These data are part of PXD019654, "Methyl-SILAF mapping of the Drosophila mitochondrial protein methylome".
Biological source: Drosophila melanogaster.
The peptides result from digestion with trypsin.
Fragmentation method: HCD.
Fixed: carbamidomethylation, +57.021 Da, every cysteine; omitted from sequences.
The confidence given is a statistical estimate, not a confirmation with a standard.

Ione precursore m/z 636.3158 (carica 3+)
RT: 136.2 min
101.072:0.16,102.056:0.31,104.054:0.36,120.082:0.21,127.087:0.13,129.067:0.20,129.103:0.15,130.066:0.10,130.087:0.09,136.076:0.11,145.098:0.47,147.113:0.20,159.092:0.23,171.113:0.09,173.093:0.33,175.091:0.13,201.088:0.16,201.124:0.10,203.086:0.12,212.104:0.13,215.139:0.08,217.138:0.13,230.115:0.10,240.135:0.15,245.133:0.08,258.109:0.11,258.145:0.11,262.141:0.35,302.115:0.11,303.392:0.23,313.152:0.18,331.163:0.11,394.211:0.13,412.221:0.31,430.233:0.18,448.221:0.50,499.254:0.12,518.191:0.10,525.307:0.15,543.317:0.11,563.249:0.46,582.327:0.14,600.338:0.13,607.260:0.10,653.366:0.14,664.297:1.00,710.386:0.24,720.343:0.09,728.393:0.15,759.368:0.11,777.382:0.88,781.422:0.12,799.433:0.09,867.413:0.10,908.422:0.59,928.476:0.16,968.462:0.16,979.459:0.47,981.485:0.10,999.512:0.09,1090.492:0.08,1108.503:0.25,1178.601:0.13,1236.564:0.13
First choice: TAGTVIGAGAEAMLTDWDK
Reliability: confident
Competing matches: -
Theoretical neutral mass: 1905.9142 Da | Matched intensity: 87% | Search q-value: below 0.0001 | From protein: ATPase family AAA domain-containing protein 3A homolog (bor, Q9VEX6) | Location: 234-252 | Taxon: Drosophila melanogaster | Order taken from the database: T1-A2
Fragment matches: 147.113 y1+; 262.141 y2+; 448.221 y3+; 563.249 y4+; 664.297 y5+; 777.382 y6+; 908.422 y7+; 979.459 y8+; 1108.503 y9+; 1236.564 y11+; 173.093 b2+; 230.115 b3+; 331.163 b4+; 430.233 b5+; 543.317 b6+; 600.338 b7+; 728.393 b9+; 799.433 b10+; 928.476 b11+; 999.512 b12+; 129.103 y1-H2O+; 130.087 y1-NH3+; 759.368 y6-H2O+; 1090.492 y9-H2O+; 212.104 b3-H2O+; 313.152 b4-H2O+; 412.221 b5-H2O+; 525.307 b6-H2O+; 582.327 b7-H2O+; 653.366 b8-H2O+; 710.386 b9-H2O+; 781.422 b10-H2O+; 145.098 a2+; 101.072 internal AG-CO; 129.067 internal AG; 171.113 internal IG; 175.091 internal AM-CO; 201.088 internal AE; 201.124 internal TV; 203.086 internal AM; 215.139 internal LT; 217.138 internal ML-CO; 240.135 internal GTV-H2O; 245.133 internal ML; 258.109 internal GAE; 258.145 internal GTV; 302.115 internal DW; 518.191 internal TDWD; 102.056 immonium E; 104.054 immonium M; 159.092 immonium W